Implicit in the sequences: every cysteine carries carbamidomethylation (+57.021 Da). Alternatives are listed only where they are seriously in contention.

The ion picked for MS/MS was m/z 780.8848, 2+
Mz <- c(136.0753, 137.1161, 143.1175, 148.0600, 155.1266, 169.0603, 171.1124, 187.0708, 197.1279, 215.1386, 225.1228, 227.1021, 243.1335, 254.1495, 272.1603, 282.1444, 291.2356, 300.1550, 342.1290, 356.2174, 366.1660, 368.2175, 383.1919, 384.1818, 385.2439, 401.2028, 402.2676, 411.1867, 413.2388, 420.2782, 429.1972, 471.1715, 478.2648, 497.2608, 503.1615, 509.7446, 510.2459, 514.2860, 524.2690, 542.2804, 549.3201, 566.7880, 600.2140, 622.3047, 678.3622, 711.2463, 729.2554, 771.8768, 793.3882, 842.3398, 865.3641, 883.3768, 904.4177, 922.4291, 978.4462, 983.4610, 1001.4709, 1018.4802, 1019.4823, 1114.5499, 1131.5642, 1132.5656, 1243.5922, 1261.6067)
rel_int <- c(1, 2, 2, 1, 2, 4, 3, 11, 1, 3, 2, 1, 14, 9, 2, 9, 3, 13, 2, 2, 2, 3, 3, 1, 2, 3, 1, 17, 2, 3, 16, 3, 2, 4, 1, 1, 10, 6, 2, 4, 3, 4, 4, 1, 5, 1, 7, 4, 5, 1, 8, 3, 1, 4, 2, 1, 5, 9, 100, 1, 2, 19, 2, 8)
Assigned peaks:
155.1266: y1 +K[Label:13C(6)15N(2)]
291.2356: y2 +K[Label:13C(6)15N(2)]
420.2782: y3 +E
549.3201: y4 +E
678.3622: y5 +E
793.3882: y6 +D
922.4291: y7 +E
1019.4823: y8 +P
510.2459: y8++
1132.5656: y9 +L
566.7880: y9++
1261.6067: y10 +E
187.0708: b2 +EG
300.1550: b3 +L
429.1972: b4 +E
542.2804: b5 +L
137.1161: y1-H2O
402.2676: y3-H2O
904.4177: y7-H2O
1001.4709: y8-H2O
1114.5499: y9-H2O
1243.5922: y10-H2O
622.3047: y10-H2O++
169.0603: b2-H2O
282.1444: b3-H2O
411.1867: b4-H2O
524.2690: b5-H2O
272.1603: a3
401.2028: a4
514.2860: a5
771.8768: precursor-H2O++
143.1175: internal GL-CO
171.1124: internal GL
215.1386: internal LE-CO
225.1228: internal LE-H2O
227.1021: internal PE
243.1335: internal LE
342.1290: internal PED
356.2174: internal LEL
413.2388: internal GLEL
471.1715: internal PEDE
503.1615: internal EDEE
600.2140: internal PEDEE
729.2554: internal PEDEEE
Possible identities:
1. EGLELPEDEEEK[Label:13C(6)15N(2)]K[Label:13C(6)15N(2)] - high
PTMs: a heavy SILAC label on K12 and a heavy SILAC label on K13
Calculated monoisotopic mass: 1559.7537 Da
Observed mass: 1559.755 Da

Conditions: Species sampled: Homo sapiens. Analysis was carried out on Orbitrap Fusion.